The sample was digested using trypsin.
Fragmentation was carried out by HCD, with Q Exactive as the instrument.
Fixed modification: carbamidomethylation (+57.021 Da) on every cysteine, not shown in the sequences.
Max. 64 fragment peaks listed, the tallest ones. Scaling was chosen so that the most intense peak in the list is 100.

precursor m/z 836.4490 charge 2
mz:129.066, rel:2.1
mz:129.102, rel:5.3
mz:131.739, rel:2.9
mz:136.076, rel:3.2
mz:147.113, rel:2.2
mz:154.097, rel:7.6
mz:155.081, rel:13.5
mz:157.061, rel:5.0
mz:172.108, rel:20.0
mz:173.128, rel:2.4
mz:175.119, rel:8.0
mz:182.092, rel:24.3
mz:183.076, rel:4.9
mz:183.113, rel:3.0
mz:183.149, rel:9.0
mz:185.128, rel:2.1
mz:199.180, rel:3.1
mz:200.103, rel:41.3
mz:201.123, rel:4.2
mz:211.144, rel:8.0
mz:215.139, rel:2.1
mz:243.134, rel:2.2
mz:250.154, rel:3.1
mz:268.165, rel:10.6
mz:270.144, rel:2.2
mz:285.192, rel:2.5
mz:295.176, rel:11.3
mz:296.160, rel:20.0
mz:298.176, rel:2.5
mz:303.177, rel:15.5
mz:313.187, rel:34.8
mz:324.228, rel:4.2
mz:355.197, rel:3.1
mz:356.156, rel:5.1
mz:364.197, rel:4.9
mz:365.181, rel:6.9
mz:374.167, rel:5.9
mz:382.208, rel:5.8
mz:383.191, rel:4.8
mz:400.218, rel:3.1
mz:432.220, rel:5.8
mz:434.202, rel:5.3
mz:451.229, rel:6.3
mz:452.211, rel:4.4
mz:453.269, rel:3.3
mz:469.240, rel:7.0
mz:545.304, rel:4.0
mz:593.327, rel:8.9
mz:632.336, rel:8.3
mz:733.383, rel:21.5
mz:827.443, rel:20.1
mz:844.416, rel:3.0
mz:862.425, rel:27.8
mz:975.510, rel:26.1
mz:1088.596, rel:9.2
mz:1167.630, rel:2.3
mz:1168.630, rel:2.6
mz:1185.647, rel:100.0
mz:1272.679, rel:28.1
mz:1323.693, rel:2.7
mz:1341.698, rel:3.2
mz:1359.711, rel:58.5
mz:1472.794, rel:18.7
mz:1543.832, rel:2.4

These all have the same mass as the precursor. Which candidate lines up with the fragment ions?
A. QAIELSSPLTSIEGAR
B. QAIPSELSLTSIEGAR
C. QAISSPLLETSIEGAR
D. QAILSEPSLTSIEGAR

C. Matched b and y ions: 11 for A, 11 for B, 18 for C and 11 for D.

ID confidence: 0.99
Identified fragments: 175.119: y1; 303.177: y3; 432.220: y4; 545.304: y5; 632.336: y6; 733.383: y7; 862.425: y8; 975.510: y9; 1088.596: y10; 1185.647: y11; 593.327: y11++; 1272.679: y12; 1359.711: y13; 1472.794: y14; 1543.832: y15; 200.103: b2; 313.187: b3; 400.218: b4; 844.416: y8-H2O; 1167.630: y11-H2O; 1168.630: y11-NH3; 1341.698: y13-H2O; 182.092: b2-H2O; 183.076: b2-NH3; 295.176: b3-H2O; 296.160: b3-NH3; 382.208: b4-H2O; 383.191: b4-NH3; 469.240: b5-H2O; 172.108: a2; 285.192: a3; 827.443: parent-H2O++; 129.066: GA internal; 173.128: IS-CO internal; 183.113: IS-H2O internal; 183.149: PL-CO internal; 185.128: AI internal; 201.123: IS internal; 211.144: PL internal; 215.139: LE-CO internal; 243.134: LE internal; 298.176: SPL internal; 324.228: PLL internal; 453.269: PLLE internal